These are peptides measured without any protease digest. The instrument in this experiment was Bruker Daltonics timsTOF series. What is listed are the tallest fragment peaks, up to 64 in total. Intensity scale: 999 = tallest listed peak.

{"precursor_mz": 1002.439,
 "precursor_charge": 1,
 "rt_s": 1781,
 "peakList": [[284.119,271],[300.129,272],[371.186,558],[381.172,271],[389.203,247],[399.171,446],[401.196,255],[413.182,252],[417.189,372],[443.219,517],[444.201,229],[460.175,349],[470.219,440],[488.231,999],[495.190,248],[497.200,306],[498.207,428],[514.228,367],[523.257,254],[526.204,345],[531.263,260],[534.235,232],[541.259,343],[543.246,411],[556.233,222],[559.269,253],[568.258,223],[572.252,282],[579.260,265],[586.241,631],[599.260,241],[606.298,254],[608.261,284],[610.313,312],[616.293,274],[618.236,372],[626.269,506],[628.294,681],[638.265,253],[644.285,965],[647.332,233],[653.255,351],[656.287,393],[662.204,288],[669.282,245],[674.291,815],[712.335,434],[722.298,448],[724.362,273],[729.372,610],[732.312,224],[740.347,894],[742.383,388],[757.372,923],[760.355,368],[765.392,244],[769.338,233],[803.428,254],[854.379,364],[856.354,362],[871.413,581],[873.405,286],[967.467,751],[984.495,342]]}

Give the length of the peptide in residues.
9 amino acid residues.

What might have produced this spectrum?
#1 ETSVAADFY | 99%

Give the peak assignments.
389.20 -> a4 | 399.17 -> b4-18 | 417.19 -> b4 | 470.22 -> b5-18 | 488.23 -> b5 | 497.20 -> y4-18 | 541.26 -> b6-18 | 559.27 -> b6 | 586.24 -> y5 | 656.29 -> b7-18 | 674.29 -> b7 | 873.41 -> y8

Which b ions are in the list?
b4, b5, b6 and b7.